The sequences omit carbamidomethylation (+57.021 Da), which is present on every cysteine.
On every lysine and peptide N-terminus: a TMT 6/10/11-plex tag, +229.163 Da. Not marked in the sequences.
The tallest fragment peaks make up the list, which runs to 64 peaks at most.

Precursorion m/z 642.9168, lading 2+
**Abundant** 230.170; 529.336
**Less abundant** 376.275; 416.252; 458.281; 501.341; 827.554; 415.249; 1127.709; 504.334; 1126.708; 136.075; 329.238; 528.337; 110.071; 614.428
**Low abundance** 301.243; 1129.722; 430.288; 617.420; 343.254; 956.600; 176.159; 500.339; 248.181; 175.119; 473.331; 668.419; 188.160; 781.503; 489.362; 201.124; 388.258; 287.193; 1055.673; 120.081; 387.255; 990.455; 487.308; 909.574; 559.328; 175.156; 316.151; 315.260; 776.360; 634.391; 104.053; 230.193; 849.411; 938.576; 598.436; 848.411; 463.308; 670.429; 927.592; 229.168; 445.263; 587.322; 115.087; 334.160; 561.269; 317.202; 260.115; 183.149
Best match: VEPLIQK, probability 0.95
Mods: only the fixed ones | Elemental formula: C54[13C]8H107N11[15N]2O15 | Monoisotopic mass: 1283.8219 Da | Matched intensity: 39% | Bond coverage: 5 of 6 | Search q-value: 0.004 | From protein: DBH-like monooxygenase protein 1 (MOXD1, Q98ST7) | Protein positions: 222-228 | Protein's organism: Gallus gallus | Measured neutral mass: 1283.819 Da
Ion assignments:
m/z 230.17: cleaved tag
m/z 301.24: a1+
m/z 329.24: b1+
m/z 376.28: y1+
m/z 430.29: a2+
m/z 458.28: b2+
m/z 487.31: y2-NH3+
m/z 504.33: y2+
m/z 617.42: y3+
m/z 668.42: b4+
m/z 781.50: b5+
m/z 827.55: y5+
m/z 956.60: y6+

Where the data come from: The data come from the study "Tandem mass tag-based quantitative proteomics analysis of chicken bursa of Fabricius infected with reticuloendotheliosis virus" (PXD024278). Organism of origin: Gallus gallus. Conditions of this sample: strain: specific-pathogen-free chicken; material: bursa of Fabricius; fraction: 5. Proteolytic enzyme: trypsin. Fragmentation was carried out by HCD, with Q Exactive Plus as the instrument.